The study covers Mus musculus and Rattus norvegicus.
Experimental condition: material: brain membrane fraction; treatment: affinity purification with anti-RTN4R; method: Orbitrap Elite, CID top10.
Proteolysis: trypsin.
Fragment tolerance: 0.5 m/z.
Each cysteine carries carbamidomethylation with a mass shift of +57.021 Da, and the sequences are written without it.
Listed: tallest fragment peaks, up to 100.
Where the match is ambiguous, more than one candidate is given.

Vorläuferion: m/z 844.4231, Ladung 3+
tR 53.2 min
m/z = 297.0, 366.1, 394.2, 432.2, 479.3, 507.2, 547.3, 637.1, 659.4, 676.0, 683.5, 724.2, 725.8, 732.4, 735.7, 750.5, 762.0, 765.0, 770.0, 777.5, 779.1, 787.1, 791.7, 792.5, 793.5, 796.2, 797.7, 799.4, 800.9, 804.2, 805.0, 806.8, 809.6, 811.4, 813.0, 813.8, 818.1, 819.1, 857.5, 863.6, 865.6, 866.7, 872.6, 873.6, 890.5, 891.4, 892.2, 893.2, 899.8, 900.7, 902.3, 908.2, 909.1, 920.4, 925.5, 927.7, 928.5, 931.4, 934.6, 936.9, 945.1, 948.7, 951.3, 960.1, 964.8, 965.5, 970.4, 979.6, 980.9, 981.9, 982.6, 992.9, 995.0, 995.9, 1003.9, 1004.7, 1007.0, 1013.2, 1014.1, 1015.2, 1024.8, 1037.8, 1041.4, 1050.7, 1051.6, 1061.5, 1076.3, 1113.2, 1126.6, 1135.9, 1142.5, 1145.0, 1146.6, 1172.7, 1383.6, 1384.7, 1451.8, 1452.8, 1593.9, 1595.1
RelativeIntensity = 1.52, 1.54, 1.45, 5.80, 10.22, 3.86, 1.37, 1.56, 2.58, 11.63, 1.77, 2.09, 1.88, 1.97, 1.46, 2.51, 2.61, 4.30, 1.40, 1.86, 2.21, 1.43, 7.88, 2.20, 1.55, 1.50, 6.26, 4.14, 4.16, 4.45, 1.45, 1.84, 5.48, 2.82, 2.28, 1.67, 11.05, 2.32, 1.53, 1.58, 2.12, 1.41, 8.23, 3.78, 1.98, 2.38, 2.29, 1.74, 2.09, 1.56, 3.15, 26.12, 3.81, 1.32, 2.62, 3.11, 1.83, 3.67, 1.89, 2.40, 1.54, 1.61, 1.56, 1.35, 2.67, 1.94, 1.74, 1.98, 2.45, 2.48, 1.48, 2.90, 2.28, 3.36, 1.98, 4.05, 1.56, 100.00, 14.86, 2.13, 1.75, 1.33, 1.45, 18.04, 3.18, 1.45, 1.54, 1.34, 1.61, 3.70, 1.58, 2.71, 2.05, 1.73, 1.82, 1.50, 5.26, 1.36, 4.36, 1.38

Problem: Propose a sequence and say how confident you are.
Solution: [Gln->pyro-Glu]-QQGPIPIAHCERETISAIDTSPK (confidence 99%)

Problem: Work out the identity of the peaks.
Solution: [(432.2, "y4"), (818.1, "y8"), (931.4, "y9"), (659.4, "y12^2"), (804.2, "y14^2"), (872.6, "y15^2"), (908.2, "y16^2"), (1013.2, "y18^2"), (676.0, "y18^3"), (1146.6, "y21^2"), (507.2, "b5"), (925.5, "b9"), (750.5, "b13^2"), (800.9, "b14^2"), (992.9, "b18^2"), (1050.7, "b19^2"), (479.3, "a5"), (819.1, "y8 M+1")]

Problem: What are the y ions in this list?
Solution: y4, y8, y9, y12, y14, y15, y16, y18 and y21.

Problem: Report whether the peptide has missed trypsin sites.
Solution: 1 left uncut: after R12.